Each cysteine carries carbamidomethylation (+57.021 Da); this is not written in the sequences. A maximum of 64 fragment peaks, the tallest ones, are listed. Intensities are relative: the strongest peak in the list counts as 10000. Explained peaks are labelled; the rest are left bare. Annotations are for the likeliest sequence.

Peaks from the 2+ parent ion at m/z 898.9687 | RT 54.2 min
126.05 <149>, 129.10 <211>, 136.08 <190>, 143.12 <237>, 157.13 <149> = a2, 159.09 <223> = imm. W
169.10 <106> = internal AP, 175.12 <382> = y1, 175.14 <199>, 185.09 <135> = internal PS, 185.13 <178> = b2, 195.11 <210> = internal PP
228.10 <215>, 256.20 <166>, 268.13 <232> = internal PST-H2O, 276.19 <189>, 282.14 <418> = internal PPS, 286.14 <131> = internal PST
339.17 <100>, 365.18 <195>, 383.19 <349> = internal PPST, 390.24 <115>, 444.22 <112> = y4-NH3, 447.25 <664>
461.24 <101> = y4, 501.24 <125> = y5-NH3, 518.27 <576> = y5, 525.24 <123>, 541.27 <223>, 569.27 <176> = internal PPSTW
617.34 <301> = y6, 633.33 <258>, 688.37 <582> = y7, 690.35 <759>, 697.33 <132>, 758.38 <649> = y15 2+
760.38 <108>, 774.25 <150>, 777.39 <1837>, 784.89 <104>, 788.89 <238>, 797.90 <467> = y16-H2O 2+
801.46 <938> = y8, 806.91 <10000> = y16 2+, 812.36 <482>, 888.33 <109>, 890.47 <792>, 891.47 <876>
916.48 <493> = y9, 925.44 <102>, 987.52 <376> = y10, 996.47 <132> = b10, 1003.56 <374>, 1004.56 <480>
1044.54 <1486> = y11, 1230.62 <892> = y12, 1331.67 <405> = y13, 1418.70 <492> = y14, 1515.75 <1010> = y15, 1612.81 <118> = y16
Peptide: LAPPSTWGADIAVGSAQR
Match confidence: very high
Chemical formula: C79H125N23O25 | Calculated monoisotopic mass: 1795.9217 Da | Cleavages seen: 14 of 17 | Protein match: Glycine cleavage system P protein (GDCP, B7G5Z8) | Taxon: Phaeodactylum tricornutum | Measured neutral mass: 1795.923 Da

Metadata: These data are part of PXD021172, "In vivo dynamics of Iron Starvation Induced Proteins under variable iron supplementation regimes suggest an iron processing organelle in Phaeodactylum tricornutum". The origin of the sample is Phaeodactylum tricornutum. Recorded for this sample: material: cells. The digesting enzyme was trypsin. The instrument in this experiment was Q Exactive Plus.